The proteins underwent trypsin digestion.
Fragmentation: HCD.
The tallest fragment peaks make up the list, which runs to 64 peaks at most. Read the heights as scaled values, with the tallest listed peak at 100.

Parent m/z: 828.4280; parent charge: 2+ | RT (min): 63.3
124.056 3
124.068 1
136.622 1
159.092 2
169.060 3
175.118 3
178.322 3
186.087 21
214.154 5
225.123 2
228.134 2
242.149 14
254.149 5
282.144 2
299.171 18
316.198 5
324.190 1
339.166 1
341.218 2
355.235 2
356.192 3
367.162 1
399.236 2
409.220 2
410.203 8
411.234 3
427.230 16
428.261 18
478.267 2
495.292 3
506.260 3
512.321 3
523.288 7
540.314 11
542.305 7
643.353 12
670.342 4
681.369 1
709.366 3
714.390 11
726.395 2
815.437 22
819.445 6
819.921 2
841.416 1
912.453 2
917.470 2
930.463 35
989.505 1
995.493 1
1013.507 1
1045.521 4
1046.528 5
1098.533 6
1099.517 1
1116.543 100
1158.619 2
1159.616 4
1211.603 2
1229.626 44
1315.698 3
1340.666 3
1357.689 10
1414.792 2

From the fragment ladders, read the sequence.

The precursor at m/z 828.4280 with charge 2+ has a neutral mass of 1654.841 Da.

y ladder, starting at 19.018 for water plus a proton, read from the C-terminus:
y1 175.118: +156.100 = R
y? 428.261: +253.143 = a gap that fits P + R (order open)
y? 542.305: +114.044 = N
y? 643.353: +101.048 = T
y? 714.390: +71.037 = A
y? 815.437: +101.047 = T
y? 930.463: +115.026 = D
y? 1116.543: +186.080 = W
y? 1229.626: +113.083 = L/I
y? 1357.689: +128.063 = Q
Final y -> MH+: 298.16 = a gap, not read here

Starting from a proton (1.007), the b series reads from the N-terminus:
b2 186.087: +185.080 = a gap that fits A + N, or G + Q (order open)
b3 299.171: +113.084 = L/I
b4 427.230: +128.059 = Q
b5 540.314: +113.084 = L/I
b6 726.395: +186.081 = W
b7 841.416: +115.021 = D
b9 1013.507: +172.091 = a gap that fits A + T (order open)

So far the sequence reads {185.080}LQLWDTATN{253.143}R, with masses in place of the unread parts. L stands for leucine or isoleucine, which have the same mass.

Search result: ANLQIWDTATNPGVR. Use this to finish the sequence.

185.080: AN, 185.080 by calculation
253.143: PGV, 253.143 by calculation
The whole peptide comes to 1654.843 Da, against 1654.841 measured.

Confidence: 99%
Matched peaks: 175.12 y1, 428.26 y4, 542.31 y5, 643.35 y6, 714.39 y7, 815.44 y8, 930.46 y9, 1116.54 y10, 1229.63 y11, 1357.69 y12, 186.09 b2, 299.17 b3, 427.23 b4, 540.31 b5, 726.40 b6, 841.42 b7, 1013.51 b9, 411.23 y4-NH3, 912.45 y9-H2O, 1098.53 y10-H2O, 1099.52 y10-NH3, 1340.67 y12-NH3, 670.34 y12-H2O^2, 169.06 b2-NH3, 282.14 b3-NH3, 409.22 b4-H2O, 410.20 b4-NH3, 523.29 b5-NH3, 709.37 b6-NH3, 995.49 b9-H2O, 399.24 a4, 512.32 a5, 819.92 prec-NH3^2, 214.15 internal LQ-CO, 228.13 internal NL, 242.15 internal LQ, 254.15 internal PGV, 355.24 internal LQI, 356.19 internal NLQ, 159.09 Imm-W